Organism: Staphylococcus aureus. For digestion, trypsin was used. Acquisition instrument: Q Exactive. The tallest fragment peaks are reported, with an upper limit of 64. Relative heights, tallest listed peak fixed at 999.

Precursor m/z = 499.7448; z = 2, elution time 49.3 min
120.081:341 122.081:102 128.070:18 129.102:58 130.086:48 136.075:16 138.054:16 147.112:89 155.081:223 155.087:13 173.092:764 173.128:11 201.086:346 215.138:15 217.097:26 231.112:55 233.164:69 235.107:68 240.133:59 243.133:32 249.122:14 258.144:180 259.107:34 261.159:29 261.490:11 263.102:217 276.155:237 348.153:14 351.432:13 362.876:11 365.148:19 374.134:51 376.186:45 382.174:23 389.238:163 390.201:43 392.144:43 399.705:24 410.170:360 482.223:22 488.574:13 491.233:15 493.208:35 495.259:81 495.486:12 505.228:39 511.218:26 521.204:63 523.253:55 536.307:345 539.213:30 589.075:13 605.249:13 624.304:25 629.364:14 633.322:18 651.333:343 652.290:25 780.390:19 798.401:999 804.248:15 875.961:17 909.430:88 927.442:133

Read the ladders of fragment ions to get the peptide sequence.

Converting the precursor at m/z 499.7448 (2+) to neutral mass gives 997.475 Da.

y ions read from the C-terminal end; the starting point is water plus a proton (19.018):
y1 147.112: +128.094 = K
y2 276.155: +129.043 = E
y3 389.238: +113.083 = L/I
y4 536.307: +147.069 = F
y5 651.333: +115.026 = D
y6 798.401: +147.068 = F
y7 927.442: +129.041 = E
MH+ minus the last y ion: 71.04 = A

b ladder (N-terminus first), start = proton (1.007):
b2 201.086: +200.079 = possibly A + E, or C + P (order not shown)
b3 348.153: +147.067 = F

The peptide comes out as AEFDFIEK, calculated mass 997.476 Da. These steps cannot tell L from I.

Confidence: secure, 99%
Matched peaks:
m/z 798.401: y6
m/z 173.092: a2
m/z 410.170: int(FDF)
m/z 201.086: b2
m/z 536.307: y4
m/z 651.333: y5
m/z 120.081: F immonium
m/z 276.155: y2
m/z 263.102: int(FD)
m/z 258.144: y2-H2O
m/z 389.238: y3
m/z 927.442: y7
m/z 147.112: y1
m/z 909.430: y7-H2O
m/z 233.164: int(FI-CO)
m/z 235.107: int(FD-CO)
m/z 129.102: y1-H2O
m/z 523.253: int(FDFI)
m/z 374.134: int(EFD-H2O)
m/z 130.086: y1-NH3
m/z 376.186: int(DFI)
m/z 390.201: int(FIE)
m/z 392.144: int(EFD)
m/z 505.228: int(DFIE)
m/z 243.133: int(IE)
m/z 539.213: int(EFDF)
m/z 261.159: int(FI)
m/z 399.705: y6^2
m/z 780.390: y6-H2O
m/z 633.322: y5-H2O
m/z 215.138: int(IE-CO)
m/z 491.233: precursor-NH3^2
m/z 348.153: b3